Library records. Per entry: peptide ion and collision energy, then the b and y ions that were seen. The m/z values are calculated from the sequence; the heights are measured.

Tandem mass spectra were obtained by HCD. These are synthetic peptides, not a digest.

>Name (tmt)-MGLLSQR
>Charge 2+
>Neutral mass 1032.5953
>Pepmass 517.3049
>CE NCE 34
[175.12, 100] = y1
[303.18, 8] = y2
[361.21, 37] = b1
[390.21, 8] = y3
[418.23, 20] = b2
[531.32, 97] = b3
[644.40, 98] = b4
[673.40, 51] = y6
[731.43, 53] = b5
[859.49, 32] = b6

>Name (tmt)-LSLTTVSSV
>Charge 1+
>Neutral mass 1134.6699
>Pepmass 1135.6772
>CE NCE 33
[205.12, 2] = y2
[292.15, 2] = y3
[343.25, 43] = b1
[430.29, 56] = b2
[543.37, 61] = b3
[644.42, 74] = b4
[745.47, 100] = b5
[844.53, 70] = b6
[931.57, 44] = b7
[1018.60, 13] = b8

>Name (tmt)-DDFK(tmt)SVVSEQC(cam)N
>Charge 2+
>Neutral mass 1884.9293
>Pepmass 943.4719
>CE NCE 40
[133.06, 20] = y1
[293.09, 39] = y2
[345.20, 41] = b1
[421.15, 2] = y3
[460.22, 100] = b2
[575.83, 76] = b6++
[607.29, 18] = b3
[625.36, 43] = b7++
[668.88, 27] = b8++
[733.40, 22] = b9++
[797.43, 8] = b10++
[877.45, 3] = b11++
[964.55, 14] = b4
[1051.58, 13] = b5
[1150.65, 8] = b6
[1249.72, 5] = b7
[1336.75, 2] = b8
[1465.79, 1] = b9

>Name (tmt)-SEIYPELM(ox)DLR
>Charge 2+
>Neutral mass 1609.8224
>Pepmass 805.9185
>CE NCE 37
[175.12, 20] = y1
[288.20, 100] = y2
[317.20, 9] = b1
[403.23, 3] = y3
[446.24, 39] = b2
[559.33, 35] = b3
[663.35, 1] = y5
[722.39, 42] = b4
[819.45, 2] = b5
[889.44, 2] = y7
[948.49, 14] = b6
[1061.57, 4] = b7
[1323.63, 1] = b9